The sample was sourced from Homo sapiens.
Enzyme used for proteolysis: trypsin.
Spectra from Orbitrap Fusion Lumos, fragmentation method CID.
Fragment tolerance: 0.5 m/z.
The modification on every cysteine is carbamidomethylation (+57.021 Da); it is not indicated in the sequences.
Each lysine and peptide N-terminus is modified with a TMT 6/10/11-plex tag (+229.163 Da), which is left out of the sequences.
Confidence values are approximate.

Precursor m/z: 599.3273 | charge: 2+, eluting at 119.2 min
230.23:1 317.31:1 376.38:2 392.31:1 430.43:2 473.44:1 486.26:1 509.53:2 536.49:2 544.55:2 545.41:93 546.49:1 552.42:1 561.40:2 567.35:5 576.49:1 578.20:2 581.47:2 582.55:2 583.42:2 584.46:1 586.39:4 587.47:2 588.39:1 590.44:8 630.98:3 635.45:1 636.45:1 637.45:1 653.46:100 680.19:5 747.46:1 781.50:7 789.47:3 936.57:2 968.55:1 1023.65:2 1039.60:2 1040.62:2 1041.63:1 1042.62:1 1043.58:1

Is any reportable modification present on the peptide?
No.

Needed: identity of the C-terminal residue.
Arginine, R.

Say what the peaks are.
y5	653.46
b3	545.41
precursor-H2O++	590.44
b5	789.47
b3 13C	546.49

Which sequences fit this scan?
SLDPFFSR (prob. 99%)

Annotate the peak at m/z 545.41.
m/z 545.41 represents b3, namely the first 3 residues (SLD), charge 1+.

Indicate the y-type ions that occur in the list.
y5.